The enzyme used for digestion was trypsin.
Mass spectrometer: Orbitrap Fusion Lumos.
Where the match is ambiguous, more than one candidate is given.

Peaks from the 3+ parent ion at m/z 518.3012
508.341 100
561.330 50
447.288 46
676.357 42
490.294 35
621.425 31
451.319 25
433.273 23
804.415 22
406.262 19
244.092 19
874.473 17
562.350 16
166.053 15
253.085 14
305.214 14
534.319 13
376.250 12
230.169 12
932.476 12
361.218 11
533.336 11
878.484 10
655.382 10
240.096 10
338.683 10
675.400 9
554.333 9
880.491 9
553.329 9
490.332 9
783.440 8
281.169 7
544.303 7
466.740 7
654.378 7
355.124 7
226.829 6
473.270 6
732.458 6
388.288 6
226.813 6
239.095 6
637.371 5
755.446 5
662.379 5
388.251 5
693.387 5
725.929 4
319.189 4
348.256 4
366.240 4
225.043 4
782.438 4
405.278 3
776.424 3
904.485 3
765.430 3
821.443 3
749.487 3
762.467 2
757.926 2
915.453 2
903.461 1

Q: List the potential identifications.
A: [+304.2071]-QGADQQLGK[+304.2071]
Confidence: almost certain
Alternative assignments: none

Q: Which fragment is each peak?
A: 244.092 is internal DQ, 305.214 is intact tag, 405.278 is a1+, 433.273 is b1+, 451.319 is y1+, 473.270 is b2-NH3+, 490.294 is b2+, 490.332 is y2-H2O+, 508.341 is y2+, 533.336 is a3+, 544.303 is b3-NH3+, 561.330 is b3+, 621.425 is y3+, 676.357 is b4+, 732.458 is y4-NH3+, 749.487 is y4+, 776.424 is a5+, 804.415 is b5+, 904.485 is a6+, 915.453 is b6-NH3+, 932.476 is b6+